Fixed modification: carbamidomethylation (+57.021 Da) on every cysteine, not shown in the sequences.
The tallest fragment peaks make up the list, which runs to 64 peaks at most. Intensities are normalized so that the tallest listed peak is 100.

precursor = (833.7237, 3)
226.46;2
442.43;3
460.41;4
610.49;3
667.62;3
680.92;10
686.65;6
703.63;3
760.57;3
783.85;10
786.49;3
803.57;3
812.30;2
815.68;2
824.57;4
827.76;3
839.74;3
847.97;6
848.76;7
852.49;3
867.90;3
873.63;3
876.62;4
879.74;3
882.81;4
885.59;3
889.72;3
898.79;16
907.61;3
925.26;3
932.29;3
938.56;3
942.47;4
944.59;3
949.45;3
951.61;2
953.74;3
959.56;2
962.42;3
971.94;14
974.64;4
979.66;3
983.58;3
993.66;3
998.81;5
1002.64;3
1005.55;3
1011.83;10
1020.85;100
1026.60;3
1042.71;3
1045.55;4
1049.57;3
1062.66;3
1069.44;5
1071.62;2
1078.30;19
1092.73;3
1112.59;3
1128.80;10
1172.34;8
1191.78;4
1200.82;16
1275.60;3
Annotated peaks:
mz,ion
803.57,y(6)
1062.66,y(9)
1191.78,y(10)
703.63,y(12) 2+
783.85,y(13) 2+
898.79,y(15) 2+
971.94,y(16) 2+
1020.85,y(17) 2+
680.92,y(17) 3+
1078.30,y(18) 2+
1128.80,y(19) 2+
1172.34,y(20) 2+
1200.82,y(21) 2+
974.64,y(8)-NH3
442.43,b(5)-H2O
1011.83,b(19) 2+ or y(17)-H2O 2+
Top hit: VGSTDPFTECLTEATSPNNRFR
P(correct): 99%
Lower-ranked matches: none close
PTMs: only the fixed ones | Theoretical neutral mass: 2498.1496 Da | Share of listed intensity explained: 60% | Bonds covered: 12 of 21 | Taxon: Pogona vitticeps | Observed mass: 2498.149 Da | Order taken from the database: T8-E9, L11-T12, A14-S16, P17-R22

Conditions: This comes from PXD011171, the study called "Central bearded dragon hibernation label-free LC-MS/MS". This sample is of Pogona vitticeps origin. Digestion: trypsin. Instrument for these spectra: Orbitrap Fusion Lumos. MS2 resolution: low (0.5 m/z tolerance).